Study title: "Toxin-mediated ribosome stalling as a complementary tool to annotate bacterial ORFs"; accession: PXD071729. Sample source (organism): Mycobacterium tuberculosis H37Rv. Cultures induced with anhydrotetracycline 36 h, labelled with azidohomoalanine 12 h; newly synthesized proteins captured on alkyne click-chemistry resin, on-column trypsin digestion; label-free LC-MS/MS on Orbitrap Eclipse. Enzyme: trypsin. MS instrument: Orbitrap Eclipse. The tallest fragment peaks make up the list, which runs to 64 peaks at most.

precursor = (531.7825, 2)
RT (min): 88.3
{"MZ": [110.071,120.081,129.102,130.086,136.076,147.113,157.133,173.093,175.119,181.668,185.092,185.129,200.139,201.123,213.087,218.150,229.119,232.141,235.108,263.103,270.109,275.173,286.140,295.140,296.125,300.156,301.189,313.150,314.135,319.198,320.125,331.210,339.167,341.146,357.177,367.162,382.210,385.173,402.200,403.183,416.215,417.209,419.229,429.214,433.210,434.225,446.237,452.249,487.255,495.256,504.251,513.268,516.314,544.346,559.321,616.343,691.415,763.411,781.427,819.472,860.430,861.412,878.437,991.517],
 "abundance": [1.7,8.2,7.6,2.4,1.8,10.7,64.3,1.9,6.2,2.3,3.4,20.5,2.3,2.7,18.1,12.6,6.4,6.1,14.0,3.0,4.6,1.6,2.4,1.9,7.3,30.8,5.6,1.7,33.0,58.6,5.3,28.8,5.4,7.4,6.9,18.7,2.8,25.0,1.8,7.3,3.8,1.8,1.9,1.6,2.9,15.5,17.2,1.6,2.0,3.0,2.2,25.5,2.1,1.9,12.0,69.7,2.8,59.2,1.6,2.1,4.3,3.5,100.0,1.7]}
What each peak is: 175.119 -> y1 +R, 232.141 -> y2 +G, 331.210 -> y3 +V, 446.237 -> y4 +D, 559.321 -> y5 +L, 616.343 -> y6 +G, 763.411 -> y7 +F, 382.210 -> y7^2+, 878.437 -> y8 +D, 991.517 -> y9 +L, 185.129 -> b2 +AL, 300.156 -> b3 +D, 504.251 -> b5 +FG, 860.430 -> y8-18, 861.412 -> y8-17, 487.255 -> y9-18^2+, 429.214 -> b4-18, 157.133 -> a2, 201.123 -> int. LD-28, 229.119 -> int. LD, 235.108 -> int. DF-28, 263.103 -> int. DF, 286.140 -> int. GLD, 320.125 -> int. DFG, 433.210 -> int. LDFG, 120.081 -> immonium F
Likeliest peptide: ALDFGLDVGR, confident
Cleavages seen: 9 of 9; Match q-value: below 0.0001; Taxon: Mycobacterium tuberculosis; Order taken from the database: none